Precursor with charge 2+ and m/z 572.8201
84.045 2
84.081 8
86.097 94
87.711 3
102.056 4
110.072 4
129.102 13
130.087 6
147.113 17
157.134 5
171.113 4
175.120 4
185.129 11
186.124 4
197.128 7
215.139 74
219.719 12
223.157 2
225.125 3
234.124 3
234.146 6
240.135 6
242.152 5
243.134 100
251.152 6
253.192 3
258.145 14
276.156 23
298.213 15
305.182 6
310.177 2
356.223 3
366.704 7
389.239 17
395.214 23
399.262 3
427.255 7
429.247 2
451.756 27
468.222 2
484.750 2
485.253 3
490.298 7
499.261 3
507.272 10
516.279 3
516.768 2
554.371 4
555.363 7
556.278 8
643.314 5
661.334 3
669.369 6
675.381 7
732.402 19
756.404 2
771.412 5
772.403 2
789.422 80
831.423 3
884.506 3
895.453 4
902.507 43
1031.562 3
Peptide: LEIGGGQK[+57.0215]ASK
P(correct): 90%
Modifications: carbamidomethylation on K8 | Elemental formula: C48H85N15O17 | Theoretical neutral mass: 1143.6248 Da | Error: +0.8 ppm | Backbone bonds with an ion: 9 of 10 | Species: Drosophila melanogaster | Residues whose order the peaks leave open: G6-Q7
Peaks accounted for:
y(1) 147.113
y(2) 234.146
y(3) 305.182
y(4) 490.298
y(6) 675.381
y(7) 732.402
y(7)++ 366.704
y(8) 789.422
y(8)++ 395.214
y(9) 902.507
y(9)++ 451.756
y(10)++ 516.279
b(2) 243.134
b(3) 356.223
y(1)-H2O 129.102
y(1)-NH3 130.087
y(8)-H2O 771.412
y(8)-NH3 772.403
y(10)-H2O++ 507.272
b(2)-H2O 225.125
a(2) 215.139
internal-IG 171.113
immonium E-H2O 84.045
immonium K-NH3 84.081
immonium L/I 86.097
immonium E 102.056

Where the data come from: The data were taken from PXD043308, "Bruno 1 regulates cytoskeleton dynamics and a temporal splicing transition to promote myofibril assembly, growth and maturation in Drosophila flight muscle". The analysed material came from Drosophila melanogaster. Sample details: material: flight muscle. Enzyme: trypsin. MS/MS on Q Exactive HF, fragmentation by HCD.